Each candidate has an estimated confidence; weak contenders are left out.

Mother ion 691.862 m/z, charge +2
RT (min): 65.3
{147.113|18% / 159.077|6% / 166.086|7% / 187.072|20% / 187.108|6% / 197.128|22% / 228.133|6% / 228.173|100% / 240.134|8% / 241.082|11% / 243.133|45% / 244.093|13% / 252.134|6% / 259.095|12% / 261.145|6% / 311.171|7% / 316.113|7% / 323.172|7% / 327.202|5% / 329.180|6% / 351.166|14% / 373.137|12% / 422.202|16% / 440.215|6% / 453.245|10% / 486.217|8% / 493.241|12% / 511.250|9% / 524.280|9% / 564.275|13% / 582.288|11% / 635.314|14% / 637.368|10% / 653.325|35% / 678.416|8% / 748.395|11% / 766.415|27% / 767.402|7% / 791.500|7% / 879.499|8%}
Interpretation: EPAAAAAALLGGEEI
ID confidence: 99%
Other contenders: none close
Mods: none; Calculated monoisotopic mass: 1381.7089 Da; Bond coverage: 7 of 14; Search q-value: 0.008; From protein: Dickkopf-related protein 3 (DKK3, Q9UBP4); Organism: Homo sapiens; Precursor neutral mass: 1381.709 Da; Order not shown by the fragments: E1-A5, G11-E13, E14-I15
Marked peaks: 159.077 (GE-CO internal), 187.072 (GE internal), 228.133 (LGG internal), 240.134 (PAA internal), 241.082 (EE-H2O internal), 243.133 (y2-H2O), 244.093 (GGE internal), 259.095 (EE internal), 261.145 (y2), 311.171 (PAAA internal), 316.113 (GEE internal), 327.202 (AAAL internal), 351.166 (b4-H2O), 373.137 (GGEE internal), 422.202 (b5-H2O), 440.215 (b5), 453.245 (PAAAAA internal), 486.217 (y5-H2O), 493.241 (b6-H2O), 511.250 (b6), 564.275 (b7-H2O), 582.288 (b7), 635.314 (b8-H2O), 653.325 (b8), 748.395 (b9-H2O), 766.415 (b9), 879.499 (b10)

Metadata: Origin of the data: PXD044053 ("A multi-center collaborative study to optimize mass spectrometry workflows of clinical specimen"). This one is from Homo sapiens. Enzyme used for proteolysis: trypsin. Acquired with HCD fragmentation.